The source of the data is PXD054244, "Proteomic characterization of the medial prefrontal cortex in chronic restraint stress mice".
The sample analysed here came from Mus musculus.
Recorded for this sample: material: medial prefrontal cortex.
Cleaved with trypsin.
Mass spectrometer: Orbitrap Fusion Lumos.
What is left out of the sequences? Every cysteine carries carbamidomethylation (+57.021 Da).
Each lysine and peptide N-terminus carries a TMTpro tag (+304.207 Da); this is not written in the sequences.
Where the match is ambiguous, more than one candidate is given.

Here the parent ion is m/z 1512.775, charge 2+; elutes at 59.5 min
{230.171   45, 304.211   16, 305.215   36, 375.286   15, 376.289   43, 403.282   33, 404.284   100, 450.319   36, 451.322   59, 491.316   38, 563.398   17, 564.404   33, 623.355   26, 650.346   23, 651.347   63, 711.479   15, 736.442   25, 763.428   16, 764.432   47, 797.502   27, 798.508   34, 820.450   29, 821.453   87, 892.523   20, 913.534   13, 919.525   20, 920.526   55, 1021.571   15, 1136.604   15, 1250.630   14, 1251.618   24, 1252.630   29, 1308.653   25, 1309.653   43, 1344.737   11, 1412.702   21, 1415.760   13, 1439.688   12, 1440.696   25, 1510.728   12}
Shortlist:
1. VSCLGVTDDGMAVATGSWDSFLK (confidence 99%)
Modified residues: only the fixed ones
Elemental formula: C120[13C]14H212N28[15N]4O42S2
Monoisotopic mass: 3023.5229 Da
Matched intensity: 68%
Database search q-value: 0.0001
Measured neutral mass: 3023.535 Da
Fragment ions: 305.22 -> cleaved tag, 376.29 -> a1, 404.28 -> b1, 451.32 -> y1, 491.32 -> b2, 564.40 -> y2, 623.36 -> a3, 651.35 -> b3, 711.48 -> y3, 736.44 -> a4, 764.43 -> b4, 798.51 -> y4, 821.45 -> b5, 892.52 -> a6, 913.53 -> y5, 920.53 -> b6, 1021.57 -> b7, 1136.60 -> b8, 1251.62 -> b9, 1252.63 -> b9 iso1, 1308.65 -> b10, 1415.76 -> y10, 1439.69 -> b11, 1510.73 -> b12